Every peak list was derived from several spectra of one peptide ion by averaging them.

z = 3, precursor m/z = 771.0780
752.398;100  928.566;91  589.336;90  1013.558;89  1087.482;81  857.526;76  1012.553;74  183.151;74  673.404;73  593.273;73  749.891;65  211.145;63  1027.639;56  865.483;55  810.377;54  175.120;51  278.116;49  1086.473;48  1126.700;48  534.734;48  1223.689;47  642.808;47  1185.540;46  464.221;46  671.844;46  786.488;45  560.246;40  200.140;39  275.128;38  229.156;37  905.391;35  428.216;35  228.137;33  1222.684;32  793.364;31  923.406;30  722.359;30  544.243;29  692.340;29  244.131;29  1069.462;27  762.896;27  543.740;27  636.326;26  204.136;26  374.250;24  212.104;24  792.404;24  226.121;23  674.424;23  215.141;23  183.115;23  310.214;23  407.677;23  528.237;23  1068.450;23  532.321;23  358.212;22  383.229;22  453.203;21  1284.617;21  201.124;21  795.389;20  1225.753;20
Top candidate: HHFEVDASYVVVAALGELAKR
Estimated probability: 99%
PTMs: none; Calculated monoisotopic mass: 2310.2121 Da; Explained intensity: 38%; Bonds covered: 11 of 20
Assignments:
752.398;100 [n/a]  928.566;91 [y9]  589.336;90 [n/a]  1013.558;89 [n/a]  1087.482;81 [n/a]  857.526;76 [y8]  1012.553;74 [n/a]  183.151;74 [n/a]  673.404;73 [y6]  593.273;73 [b10^2+]  749.891;65 [n/a]  211.145;63 [n/a]  1027.639;56 [y10]  865.483;55 [n/a]  810.377;54 [n/a]  175.120;51 [y1]  278.116;49 [n/a]  1086.473;48 [b9]  1126.700;48 [y11]  534.734;48 [b9-H2O^2+]  1223.689;47 [n/a]  642.808;47 [b11^2+]  1185.540;46 [b10]  464.221;46 [n/a]  671.844;46 [n/a]  786.488;45 [y7]  560.246;40 [n/a]  200.140;39 [n/a]  275.128;38 [b2]  229.156;37 [n/a]  905.391;35 [b8-H2O]  428.216;35 [n/a]  228.137;33 [n/a]  1222.684;32 [n/a]  793.364;31 [n/a]  923.406;30 [b8]  722.359;30 [n/a]  544.243;29 [b9^2+ isotope]  692.340;29 [b12^2+]  244.131;29 [n/a]  1069.462;27 [b9-H2O isotope]  762.896;27 [n/a]  543.740;27 [b9^2+]  636.326;26 [n/a]  204.136;26 [n/a]  374.250;24 [y3]  212.104;24 [n/a]  792.404;24 [n/a]  226.121;23 [n/a]  674.424;23 [n/a]  215.141;23 [n/a]  183.115;23 [n/a]  310.214;23 [n/a]  407.677;23 [n/a]  528.237;23 [n/a]  1068.450;23 [b9-H2O]  532.321;23 [n/a]  358.212;22 [n/a]  383.229;22 [n/a]  453.203;21 [b8-H2O^2+]  1284.617;21 [b11]  201.124;21 [n/a]  795.389;20 [n/a]  1225.753;20 [n/a]

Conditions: The sample was prepared from Escherichia coli. Method used for fragmentation: HCD.